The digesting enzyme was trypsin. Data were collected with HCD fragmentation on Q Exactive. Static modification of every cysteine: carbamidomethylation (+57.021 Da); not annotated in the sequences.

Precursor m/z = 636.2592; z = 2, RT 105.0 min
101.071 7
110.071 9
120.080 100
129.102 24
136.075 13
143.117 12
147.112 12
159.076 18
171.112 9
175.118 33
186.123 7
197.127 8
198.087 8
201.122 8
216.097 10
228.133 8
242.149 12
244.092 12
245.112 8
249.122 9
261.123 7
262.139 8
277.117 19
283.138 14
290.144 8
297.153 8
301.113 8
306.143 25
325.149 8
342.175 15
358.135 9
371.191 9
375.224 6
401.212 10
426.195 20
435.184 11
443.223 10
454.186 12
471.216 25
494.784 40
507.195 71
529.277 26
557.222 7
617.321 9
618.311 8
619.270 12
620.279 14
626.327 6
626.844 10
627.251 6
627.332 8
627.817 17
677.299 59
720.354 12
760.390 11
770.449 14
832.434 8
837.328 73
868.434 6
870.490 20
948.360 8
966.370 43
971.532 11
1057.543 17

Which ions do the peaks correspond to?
{"175.118": "y1", "290.144": "y2", "507.195": "y4", "620.279": "y5", "677.299": "y6", "837.328": "y7", "966.370": "y8", "557.222": "y9²⁺", "159.076": "b2", "306.143": "b3", "435.184": "b4", "948.360": "y8-H2O", "627.251": "p-H2O²⁺", "143.117": "internal GI-CO", "171.112": "internal GI", "228.133": "internal GIG", "249.122": "internal FE-CO", "277.117": "internal FE", "120.080": "imm(F)"}

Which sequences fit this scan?
TGFECGIGCDR
Chance of being right: 0.99

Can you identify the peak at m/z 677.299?
The m/z 677.299 peak is y6, meaning the last 6 residues (GIGCDR), charge 1+.

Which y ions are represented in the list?
y1, y2, y4, y5, y6, y7, y8 and y9.